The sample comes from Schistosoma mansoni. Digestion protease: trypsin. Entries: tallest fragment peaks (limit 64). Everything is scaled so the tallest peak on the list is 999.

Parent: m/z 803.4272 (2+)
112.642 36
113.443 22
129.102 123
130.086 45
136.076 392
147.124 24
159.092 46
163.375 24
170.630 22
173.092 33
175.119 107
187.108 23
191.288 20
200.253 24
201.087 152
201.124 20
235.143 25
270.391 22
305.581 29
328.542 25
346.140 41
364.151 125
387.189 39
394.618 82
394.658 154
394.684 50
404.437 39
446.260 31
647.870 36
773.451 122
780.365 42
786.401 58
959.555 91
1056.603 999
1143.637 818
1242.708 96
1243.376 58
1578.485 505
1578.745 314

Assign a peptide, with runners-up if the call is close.
EAYVSPSVVEELKR - very high

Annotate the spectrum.
136.076 (immonium Y); 173.092 (a2); 175.119 (y1); 187.108 (int(VS)); 201.087 (b2); 346.140 (b3-18); 364.151 (b3); 773.451 (y6); 959.555 (y8); 1056.603 (y9); 1143.637 (y10); 1242.708 (y11)

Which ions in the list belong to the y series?
y1, y6, y8, y9, y10 and y11.

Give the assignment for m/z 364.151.
Peak m/z 364.151 -> b3: the first 3 residues (EAY), charge 1+.